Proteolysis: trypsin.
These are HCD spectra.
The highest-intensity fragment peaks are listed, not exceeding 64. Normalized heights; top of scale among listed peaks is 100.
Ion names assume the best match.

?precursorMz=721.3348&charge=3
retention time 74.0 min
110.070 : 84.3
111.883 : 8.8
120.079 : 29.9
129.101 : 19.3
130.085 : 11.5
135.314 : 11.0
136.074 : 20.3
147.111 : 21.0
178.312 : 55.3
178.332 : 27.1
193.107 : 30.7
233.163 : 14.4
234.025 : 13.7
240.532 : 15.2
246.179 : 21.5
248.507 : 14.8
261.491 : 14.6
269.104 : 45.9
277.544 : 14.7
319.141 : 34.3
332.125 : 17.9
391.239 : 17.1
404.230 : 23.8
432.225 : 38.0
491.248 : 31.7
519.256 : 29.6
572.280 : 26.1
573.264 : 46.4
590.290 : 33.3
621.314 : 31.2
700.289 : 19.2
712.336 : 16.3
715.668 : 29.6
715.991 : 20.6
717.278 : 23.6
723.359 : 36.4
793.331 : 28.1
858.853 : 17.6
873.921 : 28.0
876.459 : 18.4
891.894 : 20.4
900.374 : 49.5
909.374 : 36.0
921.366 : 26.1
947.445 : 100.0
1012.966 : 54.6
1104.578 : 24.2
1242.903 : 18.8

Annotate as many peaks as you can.
y1+ at 147.111; y2+ at 246.179; y11++ at 621.314; y13++ at 723.359; y16++ at 947.445; y17++ at 1012.966; b2+ at 269.104; b5+ at 717.278; b7+ at 921.366; b13++ at 793.331; b14++ at 858.853; b15++ at 909.374; y1-H2O+ at 129.101; y1-NH3+ at 130.085; b15-H2O++ at 900.374; imm(H) at 110.070; imm(F) at 120.079

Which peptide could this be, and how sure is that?
  HMFWDGFHNNLEGMTVVK, probability 0.99

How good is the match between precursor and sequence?
The computed m/z is 721.3364; the error is therefore -2.2 ppm.

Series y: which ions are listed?
y1, y2, y11, y13, y16 and y17.